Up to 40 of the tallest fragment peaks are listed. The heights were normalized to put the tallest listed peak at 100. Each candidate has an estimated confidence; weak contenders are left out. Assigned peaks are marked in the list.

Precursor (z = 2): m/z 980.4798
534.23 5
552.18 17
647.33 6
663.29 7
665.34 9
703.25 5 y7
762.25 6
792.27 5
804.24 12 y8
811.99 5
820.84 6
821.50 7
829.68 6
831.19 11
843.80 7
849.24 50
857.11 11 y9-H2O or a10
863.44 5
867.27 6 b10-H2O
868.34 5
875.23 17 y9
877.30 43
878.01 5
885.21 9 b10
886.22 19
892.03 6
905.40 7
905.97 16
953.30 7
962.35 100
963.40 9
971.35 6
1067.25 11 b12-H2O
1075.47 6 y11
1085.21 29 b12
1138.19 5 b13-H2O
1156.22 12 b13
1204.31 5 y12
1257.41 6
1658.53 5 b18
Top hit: AIAGDADAAESIATTNDALGI - strong
Mods: none; Molecular formula: C81H134N22O34; Theoretical neutral mass: 1958.9433 Da; Precursor mass error: +0.9 ppm; Matched intensity: 26%; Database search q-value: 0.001; Order taken from the database: A1-A9, S11-I12, T15-A18, L19-I21

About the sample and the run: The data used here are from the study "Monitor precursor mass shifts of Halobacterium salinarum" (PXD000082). Species in the dataset: Halobacterium salinarum and Homo sapiens. The study monitors systematic precursor mass shifts in high-resolution LC-MS/MS proteomics data, using tryptic digests of Halobacterium salinarum NRC-1 lysates, including a gas vesicle-depleted lysate, and human lung adenocarcinoma cell line lysates. This run is a gas vesicle-depleted lysate of H. salinarum NRC-1. Recorded for this sample: strain: NRC-1; material: gas vesicle-depleted cell lysate; medium: complex Halobacterium medium with trace metals (CM+). Protein digestion was performed with trypsin. Instrument used: LTQ Orbitrap. Fragmentation used: CID. MS2 resolution: low (0.5 m/z tolerance).